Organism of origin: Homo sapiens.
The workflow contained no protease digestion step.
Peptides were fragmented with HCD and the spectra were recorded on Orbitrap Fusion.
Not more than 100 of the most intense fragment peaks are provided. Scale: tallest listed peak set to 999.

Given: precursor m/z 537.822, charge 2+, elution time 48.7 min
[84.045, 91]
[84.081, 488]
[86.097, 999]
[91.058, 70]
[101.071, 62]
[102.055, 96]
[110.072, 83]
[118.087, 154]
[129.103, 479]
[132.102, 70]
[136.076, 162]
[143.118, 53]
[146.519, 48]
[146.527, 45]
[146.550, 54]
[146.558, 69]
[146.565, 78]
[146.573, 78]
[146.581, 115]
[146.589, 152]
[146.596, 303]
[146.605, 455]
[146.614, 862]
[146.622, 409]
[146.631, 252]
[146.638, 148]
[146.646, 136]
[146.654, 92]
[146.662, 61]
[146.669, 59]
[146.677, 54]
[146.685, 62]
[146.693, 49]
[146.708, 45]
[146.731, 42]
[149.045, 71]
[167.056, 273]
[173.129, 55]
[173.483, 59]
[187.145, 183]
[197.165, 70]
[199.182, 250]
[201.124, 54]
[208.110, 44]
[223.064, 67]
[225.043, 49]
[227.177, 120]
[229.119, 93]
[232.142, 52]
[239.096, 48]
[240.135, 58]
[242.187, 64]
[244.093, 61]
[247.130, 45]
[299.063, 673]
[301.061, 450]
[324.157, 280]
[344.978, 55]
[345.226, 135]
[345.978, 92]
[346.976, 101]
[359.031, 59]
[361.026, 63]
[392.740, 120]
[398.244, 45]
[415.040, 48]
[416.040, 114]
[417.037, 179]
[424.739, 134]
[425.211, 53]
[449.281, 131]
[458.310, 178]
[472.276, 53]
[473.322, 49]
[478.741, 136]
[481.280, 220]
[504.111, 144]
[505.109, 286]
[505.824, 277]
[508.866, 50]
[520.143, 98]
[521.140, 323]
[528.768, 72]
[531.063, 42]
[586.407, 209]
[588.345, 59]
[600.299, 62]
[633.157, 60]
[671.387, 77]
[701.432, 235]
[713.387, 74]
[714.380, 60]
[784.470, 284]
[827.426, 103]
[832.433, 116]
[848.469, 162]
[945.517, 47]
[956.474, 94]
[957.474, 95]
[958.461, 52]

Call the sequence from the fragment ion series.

Neutral precursor mass: 1073.629 Da, from m/z 537.822 at charge 2+.

Stepping through the y ions from the C-terminus, beginning from water plus a proton (19.018):
y1 132.102: +113.084 = L/I
y3 345.226: +213.124 = tentatively G + R, or N + V, order unknown
y4 458.310: +113.084 = L/I
y5 586.407: +128.097 = K
y6 701.432: +115.025 = D
y7 848.469: +147.037 = M(+15.99)
From the last y ion to the intact peptide (MH+): 226.17 = a mass that would fit L/I + L/I

Partial sequence: [226.17 Da]M[Oxidation]DKL[213.124 Da]L. Mass does not tell L from I, so L stands for either.

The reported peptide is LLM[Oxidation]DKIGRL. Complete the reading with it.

LL weighs 226.168, for the gap of 226.17.
GR weighs 213.123, for the gap of 213.124.
Calculated mass 1073.627 Da; observed 1073.629 Da.

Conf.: confident
Explained peaks: imm. K-NH3 at 84.081; imm. L/I at 86.097; y(1) at 132.102; a(2) at 199.182; b(2) at 227.177; y(3) at 345.226; y(7)-CH4SO++ at 392.740; y(7)++ at 424.739; y(8)-CH4SO++ at 449.281; y(4) at 458.310; b(8)++ at 472.276; y(8)++ at 481.280; p-CH4SO++ at 505.824; y(5) at 586.407; y(6) at 701.432; b(6)-NH3 at 713.387; y(7)-CH4SO at 784.470; y(7) at 848.469